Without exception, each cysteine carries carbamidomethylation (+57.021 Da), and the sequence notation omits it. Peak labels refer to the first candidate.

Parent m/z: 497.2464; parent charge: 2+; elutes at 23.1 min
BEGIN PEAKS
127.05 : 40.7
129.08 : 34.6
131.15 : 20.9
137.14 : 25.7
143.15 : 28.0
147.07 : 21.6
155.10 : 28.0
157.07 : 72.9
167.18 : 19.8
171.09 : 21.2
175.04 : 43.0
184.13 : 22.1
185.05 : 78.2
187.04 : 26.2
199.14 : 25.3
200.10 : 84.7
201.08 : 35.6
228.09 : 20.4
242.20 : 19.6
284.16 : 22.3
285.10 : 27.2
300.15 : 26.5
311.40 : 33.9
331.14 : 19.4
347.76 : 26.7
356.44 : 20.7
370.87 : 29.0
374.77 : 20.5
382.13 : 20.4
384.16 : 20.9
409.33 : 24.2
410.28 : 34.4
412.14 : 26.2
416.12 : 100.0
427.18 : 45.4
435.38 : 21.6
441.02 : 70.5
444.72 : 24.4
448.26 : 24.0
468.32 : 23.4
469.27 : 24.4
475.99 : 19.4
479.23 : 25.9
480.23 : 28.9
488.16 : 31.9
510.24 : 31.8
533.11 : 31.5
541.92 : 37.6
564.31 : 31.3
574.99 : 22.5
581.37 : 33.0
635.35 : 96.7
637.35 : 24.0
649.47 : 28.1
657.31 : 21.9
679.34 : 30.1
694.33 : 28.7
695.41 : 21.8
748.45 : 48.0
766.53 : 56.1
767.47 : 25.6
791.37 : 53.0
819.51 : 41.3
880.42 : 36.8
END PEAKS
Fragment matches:
147.07  a2
157.07  b2-H2O
167.18  y1-H2O
175.04  b2
185.05  y1
228.09  b3-H2O
374.77  y6++
410.28  y7++
435.38  y3
488.16  prec-H2O++
564.31  y4
635.35  y5
694.33  a7
748.45  y6
791.37  b8-H2O
819.51  y7
Possible sequences:
1) SSALAEYSR(+10.01) | 99%
Modified residues: a heavy SILAC label on R9 | Monoisotopic mass: 992.4802 Da | Mass error: -2.0 ppm | Share of listed intensity explained: 31% | Backbone bonds with an ion: 6 of 8 | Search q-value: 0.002 | Protein match: Nonsense-mediated mRNA decay factor SMG9 (SMG9, Q9H0W8) | Order not shown by the fragments: Y7-S8

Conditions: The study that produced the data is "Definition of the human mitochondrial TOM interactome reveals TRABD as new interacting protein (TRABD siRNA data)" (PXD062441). Biological source: Homo sapiens. The sample: strain: HEK293 Flp-In T-REx; material: whole cell lysate; medium: SILAC DMEM high glucose with 10% dialyzed FBS; time: 72 h after siRNA transfection; silac mix: TRABD siRNA versus non-targeting siRNA. Enzymatic digestion was performed using trypsin. Fragmentation was carried out by HCD, with Orbitrap Ascend as the instrument. Fragment m/z values are accurate only to about 0.5.